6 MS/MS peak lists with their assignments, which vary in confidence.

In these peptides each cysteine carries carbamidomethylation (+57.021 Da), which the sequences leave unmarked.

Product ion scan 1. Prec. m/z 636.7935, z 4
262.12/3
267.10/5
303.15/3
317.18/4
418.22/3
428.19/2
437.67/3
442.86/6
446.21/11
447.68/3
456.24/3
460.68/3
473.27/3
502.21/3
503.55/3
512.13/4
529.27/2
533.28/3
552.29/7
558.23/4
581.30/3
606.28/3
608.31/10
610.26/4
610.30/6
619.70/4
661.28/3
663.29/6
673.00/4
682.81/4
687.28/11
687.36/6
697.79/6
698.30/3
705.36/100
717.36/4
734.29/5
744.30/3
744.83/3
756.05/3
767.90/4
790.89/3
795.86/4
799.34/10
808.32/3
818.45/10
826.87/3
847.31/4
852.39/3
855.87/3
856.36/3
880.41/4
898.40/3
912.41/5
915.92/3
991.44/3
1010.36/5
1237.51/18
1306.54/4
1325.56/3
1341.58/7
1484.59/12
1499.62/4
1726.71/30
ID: HEAYGECYKVSCLEIPGPHGP(ox)K
Certainty: tentative, 45%
Alternative assignments: HEAYGECYKVSCLEIPGP(ox)HGPK - doubtful, 10%
The fragments leave the site open.
Matched peaks, taking the likeliest candidate:
317.18	y_3
608.31	y_6
705.36	y_7
818.45	y_8
767.90	y_14++
267.10	b_2
558.23	b_5
687.28	b_6
847.31	b_7
1010.36	b_8
1237.51	b_10
1484.59	b_12
799.34	b_13++
1726.71	b_14
610.26	b_10-H2O++
1306.54	b_11-H2O
734.29	b_12-NH3++

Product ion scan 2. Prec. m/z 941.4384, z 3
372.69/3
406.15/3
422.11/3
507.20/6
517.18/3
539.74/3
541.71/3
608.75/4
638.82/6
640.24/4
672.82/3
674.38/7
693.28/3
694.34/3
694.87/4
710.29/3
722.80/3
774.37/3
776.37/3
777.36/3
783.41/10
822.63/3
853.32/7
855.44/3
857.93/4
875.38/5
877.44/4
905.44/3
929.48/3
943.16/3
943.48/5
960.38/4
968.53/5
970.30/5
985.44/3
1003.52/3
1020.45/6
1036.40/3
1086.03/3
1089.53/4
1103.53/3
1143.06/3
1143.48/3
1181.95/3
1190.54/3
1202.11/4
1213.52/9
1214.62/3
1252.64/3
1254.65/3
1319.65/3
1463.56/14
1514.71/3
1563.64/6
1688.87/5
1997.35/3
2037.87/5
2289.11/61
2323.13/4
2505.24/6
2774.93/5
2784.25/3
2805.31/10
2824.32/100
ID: MNSHGGFSAM(ox)QDTTVCLLALTQYMK isolated at M+2
Certainty: doubtful, 30%
Alternative assignments: M(ox)NSHGGFSAMQDTTVCLLALTQYMK isolated at M+2 - doubtful, 25%
The fragments leave the site open.
Matched peaks, taking the likeliest candidate:
783.41	y_6
1036.40	b_10
640.24	b_12++
2037.87	b_19
1190.54	b_22++
1463.56	b_14-H2O
1563.64	b_15-NH3

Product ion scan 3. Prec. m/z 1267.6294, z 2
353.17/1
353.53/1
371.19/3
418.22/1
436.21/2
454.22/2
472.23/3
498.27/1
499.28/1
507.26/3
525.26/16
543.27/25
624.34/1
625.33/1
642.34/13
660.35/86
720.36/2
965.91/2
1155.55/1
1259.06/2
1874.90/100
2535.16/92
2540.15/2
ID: no confident match

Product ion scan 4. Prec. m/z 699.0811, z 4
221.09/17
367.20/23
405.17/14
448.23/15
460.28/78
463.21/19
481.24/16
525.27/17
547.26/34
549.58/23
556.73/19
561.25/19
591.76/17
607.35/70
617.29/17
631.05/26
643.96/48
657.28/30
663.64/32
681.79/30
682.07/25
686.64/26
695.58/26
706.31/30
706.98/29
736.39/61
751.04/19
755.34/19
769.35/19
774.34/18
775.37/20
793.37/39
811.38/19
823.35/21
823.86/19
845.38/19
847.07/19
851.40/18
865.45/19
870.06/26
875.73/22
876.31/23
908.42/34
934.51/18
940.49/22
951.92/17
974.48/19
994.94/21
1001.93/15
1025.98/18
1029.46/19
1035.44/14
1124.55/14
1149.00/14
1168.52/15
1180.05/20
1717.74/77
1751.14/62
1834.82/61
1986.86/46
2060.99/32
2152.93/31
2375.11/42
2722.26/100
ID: APSYGAGELLDFSLADAVNQEFLATR plus a calcium ion in place of two protons (+37.947 Da), site not determined
Certainty: tentative, 40%
Matched peaks:
460.28	y_4
607.35	y_5
736.39	y_6
1834.82	y_16
2060.99	y_18
2375.11	y_22
2722.26	y_25
481.24	y_8-NH3++

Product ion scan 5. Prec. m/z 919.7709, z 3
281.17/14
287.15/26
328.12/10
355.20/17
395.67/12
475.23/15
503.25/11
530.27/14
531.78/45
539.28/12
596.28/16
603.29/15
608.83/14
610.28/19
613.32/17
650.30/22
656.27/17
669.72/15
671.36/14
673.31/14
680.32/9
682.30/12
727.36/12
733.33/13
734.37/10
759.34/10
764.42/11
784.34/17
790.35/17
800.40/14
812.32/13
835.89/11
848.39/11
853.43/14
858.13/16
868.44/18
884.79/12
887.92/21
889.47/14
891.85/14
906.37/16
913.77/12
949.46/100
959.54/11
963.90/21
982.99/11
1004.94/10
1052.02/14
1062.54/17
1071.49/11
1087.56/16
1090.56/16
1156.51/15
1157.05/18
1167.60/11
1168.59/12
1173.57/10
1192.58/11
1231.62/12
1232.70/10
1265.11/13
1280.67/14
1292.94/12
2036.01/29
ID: SNFAHLGQESFYWQLPEIYQGDK
Certainty: fairly confident, 85%
Formula: C128H177N31O38
Calculated monoisotopic mass: 2756.2871 Da
Precursor error: +1.4 ppm
Bonds covered: 6 of 22
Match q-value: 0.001
Matched peaks:
610.28	y_5
949.46	y_8
475.23	y_8++
1062.54	y_9
531.78	y_9++
727.36	b_7
1071.49	b_10
784.34	b_13++
848.39	b_14++
1173.57	y_10-NH3
680.32	y_11-NH3++
682.30	b_12-H2O++
913.77	prec-H2O+++
503.25	int. PEIY

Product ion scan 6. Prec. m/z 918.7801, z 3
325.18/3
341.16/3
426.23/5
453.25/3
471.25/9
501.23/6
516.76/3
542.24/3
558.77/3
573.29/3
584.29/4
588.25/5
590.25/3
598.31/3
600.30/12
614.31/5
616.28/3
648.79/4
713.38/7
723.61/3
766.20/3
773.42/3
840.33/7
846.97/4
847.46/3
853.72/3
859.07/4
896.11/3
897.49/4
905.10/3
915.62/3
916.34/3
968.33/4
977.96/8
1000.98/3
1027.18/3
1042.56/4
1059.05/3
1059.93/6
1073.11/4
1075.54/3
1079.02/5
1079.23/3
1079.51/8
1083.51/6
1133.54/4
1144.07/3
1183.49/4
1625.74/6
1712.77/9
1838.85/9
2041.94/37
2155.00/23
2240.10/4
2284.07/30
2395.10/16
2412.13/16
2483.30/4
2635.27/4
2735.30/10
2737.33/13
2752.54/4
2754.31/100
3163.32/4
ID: VGSVQELSELSETVLETLHDAMHET
Certainty: confident, 99%
Formula: C116H188N30O45S
Calculated monoisotopic mass: 2753.3066 Da
Precursor error: +4.3 ppm
Bonds covered: 12 of 24
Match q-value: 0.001
Matched peaks:
588.25	y_5
840.33	y_7
1183.49	y_10
648.79	y_11++
1625.74	y_14
1712.77	y_15
977.96	y_17++
2041.94	y_18
2155.00	y_19
2284.07	y_20
2412.13	y_21
471.25	b_5
600.30	b_6
713.38	b_7
1042.56	b_10
2635.27	b_24
1133.54	y_20-H2O++
2395.10	y_21-NH3
325.18	b_4-H2O
453.25	b_5-H2O
1075.54	b_20-NH3++
2754.31	prec

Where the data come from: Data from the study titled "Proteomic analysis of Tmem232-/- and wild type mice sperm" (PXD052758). This one is from Mus musculus. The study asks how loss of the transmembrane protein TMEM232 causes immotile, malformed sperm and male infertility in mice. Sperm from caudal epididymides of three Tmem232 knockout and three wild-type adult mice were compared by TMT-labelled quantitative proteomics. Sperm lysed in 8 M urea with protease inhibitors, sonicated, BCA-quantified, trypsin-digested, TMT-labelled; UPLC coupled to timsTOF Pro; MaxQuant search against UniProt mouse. The peptides result from digestion with trypsin. Instrument | timsTOF Pro. Where isotope peaks gave a fragment's charge, it was converted to its singly charged m/z.